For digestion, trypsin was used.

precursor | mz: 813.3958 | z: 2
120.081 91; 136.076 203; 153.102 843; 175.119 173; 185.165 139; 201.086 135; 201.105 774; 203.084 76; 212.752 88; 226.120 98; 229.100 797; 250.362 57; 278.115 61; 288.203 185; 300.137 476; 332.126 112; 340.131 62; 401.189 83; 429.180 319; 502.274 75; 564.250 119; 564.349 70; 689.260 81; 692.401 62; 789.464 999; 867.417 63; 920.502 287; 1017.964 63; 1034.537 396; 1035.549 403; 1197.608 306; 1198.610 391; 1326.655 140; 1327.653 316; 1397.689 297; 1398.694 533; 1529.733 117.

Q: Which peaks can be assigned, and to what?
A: 789.464 is y6 | 229.100 is b2 | 201.105 is a2 | 300.137 is b3 | 1035.549 is y8 isotope | 1034.537 is y8 | 1198.610 is y9 isotope | 429.180 is b4 | 1197.608 is y9 | 1397.689 is y11 | 920.502 is y7 | 136.076 is imm. Y | 288.203 is y2 | 175.119 is y1 | 1326.655 is y10 | 201.086 is internal AE | 332.126 is internal MAE | 226.120 is internal PQ | 689.260 is b6-17 | 203.084 is internal MA | 564.349 is y4 | 278.115 is internal YN

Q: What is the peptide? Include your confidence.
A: {"PMAEYNMPQYILR": "secure"}

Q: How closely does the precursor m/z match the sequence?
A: Calc. m/z 813.3944, error +1.8 ppm.